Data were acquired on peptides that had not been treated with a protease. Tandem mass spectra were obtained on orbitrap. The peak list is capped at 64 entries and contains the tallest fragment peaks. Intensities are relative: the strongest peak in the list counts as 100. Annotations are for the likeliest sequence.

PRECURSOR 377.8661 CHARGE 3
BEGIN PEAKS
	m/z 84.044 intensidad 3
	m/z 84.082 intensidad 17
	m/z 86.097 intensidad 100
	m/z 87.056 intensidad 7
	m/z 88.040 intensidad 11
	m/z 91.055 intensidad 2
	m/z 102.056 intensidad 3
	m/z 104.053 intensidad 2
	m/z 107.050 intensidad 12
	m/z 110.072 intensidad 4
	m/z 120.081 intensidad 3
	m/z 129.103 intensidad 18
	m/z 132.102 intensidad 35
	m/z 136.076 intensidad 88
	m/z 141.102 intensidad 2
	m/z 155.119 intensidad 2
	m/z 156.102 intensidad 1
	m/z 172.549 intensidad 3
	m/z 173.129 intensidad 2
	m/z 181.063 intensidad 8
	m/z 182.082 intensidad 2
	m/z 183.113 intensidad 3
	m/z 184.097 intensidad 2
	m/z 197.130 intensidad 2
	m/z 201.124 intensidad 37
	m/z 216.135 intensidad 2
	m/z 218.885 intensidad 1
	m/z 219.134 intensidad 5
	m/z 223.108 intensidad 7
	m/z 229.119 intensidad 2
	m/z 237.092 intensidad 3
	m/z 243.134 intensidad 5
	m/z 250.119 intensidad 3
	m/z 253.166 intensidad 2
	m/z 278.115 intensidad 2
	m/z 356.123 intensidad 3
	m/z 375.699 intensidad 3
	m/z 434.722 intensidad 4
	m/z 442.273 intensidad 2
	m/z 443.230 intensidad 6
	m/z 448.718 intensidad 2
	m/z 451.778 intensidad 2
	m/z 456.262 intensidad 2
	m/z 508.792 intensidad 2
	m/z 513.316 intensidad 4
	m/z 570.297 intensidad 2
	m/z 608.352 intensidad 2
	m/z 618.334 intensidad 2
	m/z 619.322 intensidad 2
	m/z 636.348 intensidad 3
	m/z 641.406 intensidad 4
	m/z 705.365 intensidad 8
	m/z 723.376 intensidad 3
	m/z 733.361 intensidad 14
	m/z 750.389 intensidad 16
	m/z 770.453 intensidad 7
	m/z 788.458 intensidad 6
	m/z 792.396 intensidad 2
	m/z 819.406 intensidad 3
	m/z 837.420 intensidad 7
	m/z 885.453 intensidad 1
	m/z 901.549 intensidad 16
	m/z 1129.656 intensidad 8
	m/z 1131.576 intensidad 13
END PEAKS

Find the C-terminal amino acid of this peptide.
That is leucine or isoleucine (L/I).

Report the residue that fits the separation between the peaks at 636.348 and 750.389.
Gap 114.041: asparagine (N), residue mass 114.043.

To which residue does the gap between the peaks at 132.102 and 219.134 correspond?
The spacing of 87.032 matches serine (S), whose residue mass is 87.032.

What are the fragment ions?
132.10  y1+ +L
219.13  y2+ +S
636.35  b5+
750.39  b6+ +N
375.70  b6++
201.12  y2-H2O+
456.26  b4-NH3+
618.33  b5-H2O+
619.32  b5-NH3+
733.36  b6-NH3+
448.72  b7-NH3++
608.35  a5+
1131.58  precursor+
250.12  internal-YN-CO
278.12  internal-YN
84.08  immonium K-NH3
86.10  immonium L/I
87.06  immonium N
136.08  immonium Y

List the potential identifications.
KRSTYNYSL, probability 99%